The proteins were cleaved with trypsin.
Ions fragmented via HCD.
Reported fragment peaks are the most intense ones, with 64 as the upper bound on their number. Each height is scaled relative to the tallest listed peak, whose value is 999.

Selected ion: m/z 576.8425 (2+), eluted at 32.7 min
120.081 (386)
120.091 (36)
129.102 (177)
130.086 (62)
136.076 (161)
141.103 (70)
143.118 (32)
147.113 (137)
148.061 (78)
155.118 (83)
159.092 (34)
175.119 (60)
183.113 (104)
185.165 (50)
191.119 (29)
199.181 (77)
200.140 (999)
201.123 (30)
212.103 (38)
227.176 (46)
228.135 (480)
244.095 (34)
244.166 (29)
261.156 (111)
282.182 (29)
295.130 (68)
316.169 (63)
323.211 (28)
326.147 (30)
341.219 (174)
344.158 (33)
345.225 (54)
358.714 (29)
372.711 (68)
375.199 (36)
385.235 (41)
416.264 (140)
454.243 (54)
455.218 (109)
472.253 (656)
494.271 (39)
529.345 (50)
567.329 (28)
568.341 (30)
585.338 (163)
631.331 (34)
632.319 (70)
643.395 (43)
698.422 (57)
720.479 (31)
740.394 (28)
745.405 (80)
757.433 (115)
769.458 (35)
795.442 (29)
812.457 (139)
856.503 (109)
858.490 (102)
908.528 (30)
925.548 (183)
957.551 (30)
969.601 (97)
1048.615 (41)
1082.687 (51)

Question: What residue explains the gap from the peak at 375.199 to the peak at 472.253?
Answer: The peaks are 97.054 apart, matching proline (P) with residue mass 97.053.

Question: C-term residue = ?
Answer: It is lysine (K).

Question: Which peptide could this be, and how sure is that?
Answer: NILNILPNNK
Match confidence: near certain

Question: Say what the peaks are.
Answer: y1-H2O at 129.102 | y1-NH3 at 130.086 | y1 at 147.113 | internal IL-CO at 199.181 | a2 at 200.140 | internal PN at 212.103 | internal IL at 227.176 | b2 at 228.135 | y2 at 261.156 | b3-H2O at 323.211 | internal PNN at 326.147 | b3 at 341.219 | y3 at 375.199 | y4-H2O at 454.243 | y4 at 472.253 | b5 at 568.341 | y5 at 585.338 | y6 at 698.422 | y7-NH3 at 795.442 | y7 at 812.457 | y8-NH3 at 908.528 | y8 at 925.548
Likely interfering peptide: QGVVQHLLVNNLAIGR, charge 3, m/z 577.67; its peaks: y1 at 175.119 | y3 at 345.225 | y4 at 416.264 | y5 at 529.345 | y7 at 757.433 | y8 at 856.503